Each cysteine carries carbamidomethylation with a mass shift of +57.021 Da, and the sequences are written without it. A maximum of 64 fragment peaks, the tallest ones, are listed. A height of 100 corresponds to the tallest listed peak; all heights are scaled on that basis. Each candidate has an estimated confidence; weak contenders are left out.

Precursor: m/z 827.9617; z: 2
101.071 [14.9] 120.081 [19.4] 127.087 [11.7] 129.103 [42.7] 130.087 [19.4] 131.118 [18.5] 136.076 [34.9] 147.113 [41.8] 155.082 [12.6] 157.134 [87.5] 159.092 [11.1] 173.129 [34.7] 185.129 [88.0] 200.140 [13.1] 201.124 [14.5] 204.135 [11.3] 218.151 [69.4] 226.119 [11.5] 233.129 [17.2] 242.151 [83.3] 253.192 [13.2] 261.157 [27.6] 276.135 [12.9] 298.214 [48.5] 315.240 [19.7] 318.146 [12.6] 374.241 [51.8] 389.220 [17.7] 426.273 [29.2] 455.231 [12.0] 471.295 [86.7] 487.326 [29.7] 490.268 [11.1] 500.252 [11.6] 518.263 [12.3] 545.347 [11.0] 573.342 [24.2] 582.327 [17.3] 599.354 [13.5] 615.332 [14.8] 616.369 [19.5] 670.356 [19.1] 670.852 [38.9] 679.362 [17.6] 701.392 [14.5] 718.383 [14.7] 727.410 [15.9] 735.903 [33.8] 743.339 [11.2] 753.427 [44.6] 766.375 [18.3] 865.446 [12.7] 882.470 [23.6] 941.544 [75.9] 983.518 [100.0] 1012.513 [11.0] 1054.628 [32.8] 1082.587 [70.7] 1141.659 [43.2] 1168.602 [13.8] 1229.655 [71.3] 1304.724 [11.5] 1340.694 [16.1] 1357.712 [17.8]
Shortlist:
  ALLQFVTEHEIGVAK - 0.99
Modified residues: none
Molecular formula: C76H123N19O22
Calculated monoisotopic mass: 1653.9090 Da
Precursor mass error: -0.1 ppm
Matched intensity: 65%
Bonds covered: 12 of 14
Precursor neutral mass: 1653.909 Da
Residues the ladder does not order: A1-L2, G12-V13
Ions assigned:
m/z 147.113: y1 +K
m/z 218.151: y2 +A
m/z 374.241: y4 +GV
m/z 487.326: y5 +I
m/z 616.369: y6 +E
m/z 753.427: y7 +H
m/z 882.470: y8 +E
m/z 983.518: y9 +T
m/z 1082.587: y10 +V
m/z 1229.655: y11 +F
m/z 615.332: y11^2
m/z 1357.712: y12 +Q
m/z 679.362: y12^2
m/z 735.903: y13^2 +L
m/z 185.129: b2 +AL
m/z 298.214: b3 +L
m/z 426.273: b4 +Q
m/z 573.342: b5 +F
m/z 1168.602: b10
m/z 129.103: y1-H2O
m/z 130.087: y1-NH3
m/z 200.140: y2-H2O
m/z 201.124: y2-NH3
m/z 865.446: y8-NH3
m/z 1340.694: y12-NH3
m/z 670.356: y12-H2O^2
m/z 670.852: y12-NH3^2
m/z 157.134: a2
m/z 545.347: a5
m/z 242.151: int. LQ
m/z 276.135: int. QF
m/z 389.220: int. LQF
m/z 101.071: immonium Q
m/z 120.081: immonium F

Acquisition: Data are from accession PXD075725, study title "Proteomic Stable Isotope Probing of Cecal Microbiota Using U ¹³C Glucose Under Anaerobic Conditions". Digestion: trypsin. Measured on Orbitrap Fusion Lumos (HCD).